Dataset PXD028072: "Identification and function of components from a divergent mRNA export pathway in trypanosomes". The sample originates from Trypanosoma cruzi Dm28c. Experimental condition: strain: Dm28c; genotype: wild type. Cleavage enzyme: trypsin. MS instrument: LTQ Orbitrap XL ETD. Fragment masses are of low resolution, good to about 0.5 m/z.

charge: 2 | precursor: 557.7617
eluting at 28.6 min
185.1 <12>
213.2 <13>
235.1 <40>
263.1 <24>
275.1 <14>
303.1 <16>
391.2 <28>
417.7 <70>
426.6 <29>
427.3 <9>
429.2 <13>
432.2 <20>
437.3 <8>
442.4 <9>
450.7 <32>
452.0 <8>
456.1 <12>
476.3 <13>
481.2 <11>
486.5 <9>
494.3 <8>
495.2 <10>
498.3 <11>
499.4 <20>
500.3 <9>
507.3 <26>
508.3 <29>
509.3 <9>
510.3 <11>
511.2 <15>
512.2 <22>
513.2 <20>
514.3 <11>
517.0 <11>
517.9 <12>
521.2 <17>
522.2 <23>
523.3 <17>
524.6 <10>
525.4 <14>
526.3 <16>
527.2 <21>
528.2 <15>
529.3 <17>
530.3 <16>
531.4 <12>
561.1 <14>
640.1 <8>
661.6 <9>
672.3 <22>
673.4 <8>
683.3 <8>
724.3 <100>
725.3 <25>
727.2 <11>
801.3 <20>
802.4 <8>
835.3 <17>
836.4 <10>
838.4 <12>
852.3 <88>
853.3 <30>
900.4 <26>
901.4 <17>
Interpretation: YVQYEEQR (confidence 99%)
PTMs: none; Molecular formula: C49H71N13O17; Mass error: -0.2 ppm; Bond coverage: 6 of 7; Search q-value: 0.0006; Protein: RNA helicase (TCDM_06371, V5BL56); Protein positions: 506-513; Order not shown by the fragments: Q7-R8
Identified fragments:
| m/z | ion |
|---|---|
| 235.1 | a2 |
| 263.1 | b2 |
| 303.1 | y2 |
| 391.2 | b3 |
| 417.7 | y6-H2O^2+ |
| 432.2 | y3 |
| 476.3 | y7^2+ |
| 561.1 | y4 |
| 683.3 | b5 |
| 724.3 | y5 |
| 725.3 | y5 isotope |
| 835.3 | y6-NH3 |
| 836.4 | y6-NH3 isotope |
| 852.3 | y6 |
| 853.3 | y6 isotope |